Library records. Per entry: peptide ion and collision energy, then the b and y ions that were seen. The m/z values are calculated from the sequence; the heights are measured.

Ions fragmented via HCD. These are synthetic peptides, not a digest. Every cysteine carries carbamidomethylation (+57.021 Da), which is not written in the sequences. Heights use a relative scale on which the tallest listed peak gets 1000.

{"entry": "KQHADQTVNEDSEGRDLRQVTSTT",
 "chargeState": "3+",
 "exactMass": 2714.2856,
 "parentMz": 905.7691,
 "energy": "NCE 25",
 "mz": [257.161, 394.220, 465.257, 580.284, 617.331, 725.368, 782.882, 953.959, 1004.483, 1068.512, 1126.025, 1161.544, 1230.073, 1294.103],
 "relInt": [218, 366, 174, 241, 161, 782, 205, 161, 366, 762, 786, 891, 1000, 163],
 "ann": ["b2", "b3", "b4", "b5", "y11^2", "y13^2", "y14^2", "y17^2", "y18^2", "y19^2", "y20^2", "y21^2", "y22^2", "y23^2"]}

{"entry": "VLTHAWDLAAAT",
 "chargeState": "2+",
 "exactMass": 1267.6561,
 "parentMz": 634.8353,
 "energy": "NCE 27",
 "mz": [120.066, 191.103, 213.160, 262.140, 333.177, 412.208, 451.266, 468.751, 504.269, 522.303, 539.788, 575.306, 708.383, 823.410, 936.494, 1007.531, 1078.568, 1149.605],
 "relInt": [337, 482, 48, 57, 26, 41, 38, 287, 718, 158, 319, 43, 101, 329, 462, 1000, 930, 111],
 "ann": ["y1", "y2", "b2", "y3", "y4", "b7^2", "b4", "b8^2", "b9^2", "b5", "b10^2", "b11^2", "b6", "b7", "b8", "b9", "b10", "b11"]}

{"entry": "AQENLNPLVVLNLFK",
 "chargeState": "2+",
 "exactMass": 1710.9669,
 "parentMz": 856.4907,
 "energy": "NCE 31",
 "mz": [147.113, 200.103, 294.181, 329.146, 407.265, 443.188, 521.308, 556.273, 634.392, 733.461, 832.529, 1042.666, 1156.709, 1512.878],
 "relInt": [372, 574, 195, 177, 64, 138, 202, 209, 309, 321, 109, 1000, 314, 111],
 "ann": ["y1", "b2", "y2", "b3", "y3", "b4", "y4", "b5", "y5", "y6", "y7", "y9", "y10", "y13"]}